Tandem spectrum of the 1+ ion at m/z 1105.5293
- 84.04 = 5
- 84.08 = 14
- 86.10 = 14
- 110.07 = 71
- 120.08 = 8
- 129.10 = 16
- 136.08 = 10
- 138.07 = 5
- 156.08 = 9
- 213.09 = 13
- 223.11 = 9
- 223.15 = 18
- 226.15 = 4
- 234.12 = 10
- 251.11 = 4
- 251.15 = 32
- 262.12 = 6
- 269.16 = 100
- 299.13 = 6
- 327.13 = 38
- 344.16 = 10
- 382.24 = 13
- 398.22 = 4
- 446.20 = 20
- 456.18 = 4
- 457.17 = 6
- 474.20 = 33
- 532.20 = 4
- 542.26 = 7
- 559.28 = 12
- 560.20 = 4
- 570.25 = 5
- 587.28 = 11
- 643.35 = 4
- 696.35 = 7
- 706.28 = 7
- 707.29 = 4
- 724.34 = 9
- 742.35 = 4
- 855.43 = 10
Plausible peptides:
1) SYPDNFLHI [99%]
Formula: C52H72N12O15; Mass error: -1.8 ppm; Intensity explained: 72%; Bonds covered: 4 of 8; Source protein: Autophagy protein 5 (ATG5, Q9H1Y0); Position in protein: 259-267; Organism: Homo sapiens
Assignments: imm L/I 86.10, imm H 110.07, imm F 120.08, imm Y 136.08, PD internal 213.09, a(2) 223.11, NF-CO internal 234.12, y(2)-H2O 251.15, NF internal 262.12, y(2) 269.16, PDN internal 327.13, y(3) 382.24, FLH internal 398.22, PDNF internal 474.20, b(5)-NH3 560.20, PDNFL internal 587.28, y(5) 643.35, b(6)-H2O 706.28, PDNFLH internal 724.34, y(7) 855.43

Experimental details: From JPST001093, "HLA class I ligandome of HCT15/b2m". The origin of the sample is Homo sapiens. Digestion protocol: none (no protease). The mass spectrometer was Q Exactive.